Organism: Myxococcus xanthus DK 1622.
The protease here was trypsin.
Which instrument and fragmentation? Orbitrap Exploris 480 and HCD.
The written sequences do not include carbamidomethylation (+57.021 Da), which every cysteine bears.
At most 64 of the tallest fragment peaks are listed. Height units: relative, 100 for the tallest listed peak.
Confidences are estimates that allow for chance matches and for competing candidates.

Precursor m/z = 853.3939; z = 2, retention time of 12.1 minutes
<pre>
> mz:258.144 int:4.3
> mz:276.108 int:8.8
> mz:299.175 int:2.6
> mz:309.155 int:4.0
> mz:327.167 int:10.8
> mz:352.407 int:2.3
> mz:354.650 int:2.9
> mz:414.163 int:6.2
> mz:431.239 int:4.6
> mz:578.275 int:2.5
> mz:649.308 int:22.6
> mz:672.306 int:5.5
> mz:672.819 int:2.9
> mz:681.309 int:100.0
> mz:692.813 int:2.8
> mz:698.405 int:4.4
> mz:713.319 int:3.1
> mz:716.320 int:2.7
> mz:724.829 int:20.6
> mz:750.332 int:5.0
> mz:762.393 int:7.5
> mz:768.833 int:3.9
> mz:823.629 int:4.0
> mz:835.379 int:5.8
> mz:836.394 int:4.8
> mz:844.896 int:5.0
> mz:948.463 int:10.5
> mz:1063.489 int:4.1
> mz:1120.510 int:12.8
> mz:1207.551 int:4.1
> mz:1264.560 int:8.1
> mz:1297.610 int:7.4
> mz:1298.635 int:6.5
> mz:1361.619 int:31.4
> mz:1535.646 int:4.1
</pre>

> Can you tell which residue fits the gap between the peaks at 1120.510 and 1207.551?
Peak-to-peak difference 87.041; matches serine (S), residue mass 87.032.

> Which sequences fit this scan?
1) VASSPGSGDGELAM(ox)QQR | secure, 99%

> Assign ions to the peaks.
258.144,b3
327.167,b4-H2O
414.163,int(PGSGD)
431.239,y3
578.275,y4
649.308,y5
672.306,y13-H2O²⁺
681.309,y13²⁺
716.320,y14-NH3²⁺
724.829,y14²⁺
762.393,y6
844.896,precursor-NH3²⁺
948.463,y8
1063.489,y9
1120.510,y10
1207.551,y11
1264.560,y12
1297.610,y13-CH4SO
1361.619,y13

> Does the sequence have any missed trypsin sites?
Zero.